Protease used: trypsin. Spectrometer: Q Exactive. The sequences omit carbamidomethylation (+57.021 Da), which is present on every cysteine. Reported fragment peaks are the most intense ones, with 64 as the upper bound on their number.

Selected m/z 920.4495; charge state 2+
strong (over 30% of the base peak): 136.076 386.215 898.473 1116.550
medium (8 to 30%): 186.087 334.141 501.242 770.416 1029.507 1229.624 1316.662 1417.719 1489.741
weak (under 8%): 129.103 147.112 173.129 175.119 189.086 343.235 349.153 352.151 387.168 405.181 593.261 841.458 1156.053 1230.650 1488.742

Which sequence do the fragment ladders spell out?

With m/z 920.4495 and charge 2+, the precursor has a neutral mass of 1838.884 Da.

The y ladder begins at 19.018 (water plus a proton) and is read from the C-terminus:
y1 175.119: +156.101 = R
y3 386.215: +211.096 = tentatively N + P, order unknown
y4 501.242: +115.027 = D
y ion 770.416: +269.174 = tentatively L/I + R, order unknown
y ion 841.458: +71.042 = A
y ion 898.473: +57.015 = G
y ion 1029.507: +131.034 = M
y ion 1116.550: +87.043 = S
y ion 1229.624: +113.074 = L/I
y ion 1316.662: +87.038 = S
y ion 1417.719: +101.057 = T
y ion 1488.742: +71.023 = A
From the last y ion up to MH+: 351.15 = a gap (residues unknown)

Here is the b series, read from the N-terminus and starting from a proton (1.007):
b2 189.086: +188.079 = tentatively G + M, or S + T, order unknown
b3 352.151: +163.065 = Y

That gives (188.079 Da)YATSLSMGA(269.174 Da)D(211.096 Da)R; these steps do not settle the rest. Any L could be I.

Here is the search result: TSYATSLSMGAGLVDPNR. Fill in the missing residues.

188.079: TS, 188.080 by calculation
269.174: GLV, 269.174 by calculation
211.096: PN, 211.096 by calculation
Calculated mass 1838.883 Da; observed 1838.884 Da.

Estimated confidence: 0.99
Fragment matches: 136.076 imm(Y) | 175.119 y1 | 186.087 internal GAG | 189.086 b2 | 334.141 b3-H2O | 352.151 b3 | 386.215 y3 | 405.181 b4-H2O | 501.242 y4 | 593.261 b6-H2O | 770.416 y7 | 841.458 y8 | 898.473 y9 | 1029.507 y10 | 1116.550 y11 | 1229.624 y12 | 1316.662 y13 | 1417.719 y14 | 1488.742 y15